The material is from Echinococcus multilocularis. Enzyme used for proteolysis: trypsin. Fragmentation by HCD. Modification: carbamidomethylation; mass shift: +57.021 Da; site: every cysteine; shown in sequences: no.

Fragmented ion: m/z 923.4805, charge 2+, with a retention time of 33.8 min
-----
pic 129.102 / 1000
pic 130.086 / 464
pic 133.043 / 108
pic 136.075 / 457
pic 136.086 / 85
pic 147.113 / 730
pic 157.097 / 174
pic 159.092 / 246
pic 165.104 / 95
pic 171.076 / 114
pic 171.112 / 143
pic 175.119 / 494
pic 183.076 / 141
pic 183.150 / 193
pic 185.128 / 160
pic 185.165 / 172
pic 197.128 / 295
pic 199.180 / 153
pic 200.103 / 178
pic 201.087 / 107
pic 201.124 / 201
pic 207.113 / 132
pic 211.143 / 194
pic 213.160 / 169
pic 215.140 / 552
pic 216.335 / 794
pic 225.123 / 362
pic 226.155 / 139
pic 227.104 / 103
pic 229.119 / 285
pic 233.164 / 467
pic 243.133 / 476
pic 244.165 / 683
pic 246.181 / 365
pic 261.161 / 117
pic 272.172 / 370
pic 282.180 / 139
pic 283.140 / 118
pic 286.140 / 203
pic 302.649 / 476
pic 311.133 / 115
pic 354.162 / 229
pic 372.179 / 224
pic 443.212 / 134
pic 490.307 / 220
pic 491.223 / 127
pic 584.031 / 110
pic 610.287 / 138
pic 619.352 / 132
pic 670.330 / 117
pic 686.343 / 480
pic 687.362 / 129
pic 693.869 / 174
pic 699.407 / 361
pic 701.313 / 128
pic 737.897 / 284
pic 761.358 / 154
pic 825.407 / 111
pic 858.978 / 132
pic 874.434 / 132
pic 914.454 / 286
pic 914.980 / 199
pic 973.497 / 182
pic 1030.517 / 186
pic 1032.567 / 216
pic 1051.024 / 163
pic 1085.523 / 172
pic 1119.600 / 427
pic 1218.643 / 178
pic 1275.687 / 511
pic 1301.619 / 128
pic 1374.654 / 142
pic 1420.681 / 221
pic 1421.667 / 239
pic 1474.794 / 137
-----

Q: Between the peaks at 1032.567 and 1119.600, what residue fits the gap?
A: The spacing of 87.033 matches serine (S), whose residue mass is 87.032.

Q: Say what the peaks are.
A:
y1-18: 129.102
y1-17: 130.086
y1: 147.113
a2: 215.140
b2-18: 225.123
b2: 243.133
y2: 246.181
b3-18: 354.162
b3: 372.179
b4: 443.212
y4: 490.307
b6-18: 610.287
y5: 619.352
b13-17^2: 670.330
y13-17^2: 693.869
y14^2: 737.897
y16^2: 858.978
precursor-17^2: 914.980
y9: 1032.567
y10: 1119.600
y12: 1275.687
y14: 1474.794

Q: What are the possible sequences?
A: ELEAQGVSGDKLEMLVK
Reliability: 90%
Other possibilities: none found

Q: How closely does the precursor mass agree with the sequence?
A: That is an error of -4.8 ppm, since the calculated m/z is 923.4850.

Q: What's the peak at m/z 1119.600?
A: The m/z 1119.600 peak is y10, meaning the last 10 residues (SGDKLEMLVK), charge 1+.

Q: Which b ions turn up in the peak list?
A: b2, b3 and b4.